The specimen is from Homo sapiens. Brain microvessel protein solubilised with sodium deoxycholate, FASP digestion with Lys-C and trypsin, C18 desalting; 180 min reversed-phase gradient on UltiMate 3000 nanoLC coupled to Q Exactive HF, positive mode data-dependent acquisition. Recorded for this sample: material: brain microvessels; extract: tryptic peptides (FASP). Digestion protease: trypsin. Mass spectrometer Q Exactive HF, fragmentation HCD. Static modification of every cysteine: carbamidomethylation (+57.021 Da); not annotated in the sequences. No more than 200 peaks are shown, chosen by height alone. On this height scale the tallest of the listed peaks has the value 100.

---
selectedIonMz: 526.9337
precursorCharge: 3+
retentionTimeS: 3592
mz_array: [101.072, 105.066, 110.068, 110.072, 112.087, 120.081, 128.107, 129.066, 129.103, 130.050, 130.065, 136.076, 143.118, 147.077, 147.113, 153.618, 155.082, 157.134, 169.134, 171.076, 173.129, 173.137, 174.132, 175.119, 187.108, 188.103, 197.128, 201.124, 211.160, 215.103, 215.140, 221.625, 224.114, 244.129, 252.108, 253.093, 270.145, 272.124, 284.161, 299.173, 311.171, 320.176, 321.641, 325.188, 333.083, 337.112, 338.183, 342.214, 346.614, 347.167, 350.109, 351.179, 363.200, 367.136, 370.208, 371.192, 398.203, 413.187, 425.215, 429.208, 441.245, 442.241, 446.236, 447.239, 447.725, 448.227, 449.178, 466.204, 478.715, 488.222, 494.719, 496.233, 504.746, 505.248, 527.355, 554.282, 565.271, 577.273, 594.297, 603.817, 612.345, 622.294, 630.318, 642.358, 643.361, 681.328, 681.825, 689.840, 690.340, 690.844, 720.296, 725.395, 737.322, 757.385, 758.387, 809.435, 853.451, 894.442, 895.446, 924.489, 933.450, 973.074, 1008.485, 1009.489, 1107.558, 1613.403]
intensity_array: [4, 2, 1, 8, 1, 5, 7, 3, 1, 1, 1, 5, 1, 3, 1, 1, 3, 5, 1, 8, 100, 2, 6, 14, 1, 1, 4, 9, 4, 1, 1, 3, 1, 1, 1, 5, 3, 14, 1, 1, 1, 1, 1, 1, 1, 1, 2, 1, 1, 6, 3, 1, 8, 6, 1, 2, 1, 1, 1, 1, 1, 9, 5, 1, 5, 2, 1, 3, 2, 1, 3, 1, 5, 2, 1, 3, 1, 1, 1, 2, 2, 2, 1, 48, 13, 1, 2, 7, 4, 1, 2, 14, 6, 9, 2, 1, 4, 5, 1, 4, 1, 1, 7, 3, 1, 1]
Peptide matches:
1. SIGDVVNHDPVVGDR: 99%
Modifications: none
Monoisotopic mass: 1577.7798 Da
Fragment assignments: y1 = 175.119; y3 = 347.167; y4 = 446.236; y6 = 642.358; y7 = 757.385; y8 = 894.442; y8^2 = 447.725; y9 = 1008.485; y9^2 = 504.746; y10 = 1107.558; y10^2 = 554.282; y11^2 = 603.817; y13^2 = 689.840; b2 = 201.124; y4-NH3 = 429.208; y9-NH3^2 = 496.233; y13-NH3^2 = 681.328; a2 = 173.129; PV-CO internal = 169.134; DV-CO internal = 187.108; PV internal = 197.128; DV internal = 215.103; NH-CO internal = 224.114; NH internal = 252.108; HD internal = 253.093; GDV internal = 272.124; VNH internal = 351.179; NHD internal = 367.136; GDVV internal = 371.192; VNHD internal = 466.204; imm. H = 110.072; imm. R-NH3 = 112.087; a2 isotope = 174.132; y4 isotope = 447.239; y8^2 isotope = 448.227; y9^2 isotope = 505.248; y6 isotope = 643.361; y13^2 isotope = 690.340; y13^2 2nd isotope = 690.844; y7 isotope = 758.387; y8 isotope = 895.446; y9 isotope = 1009.489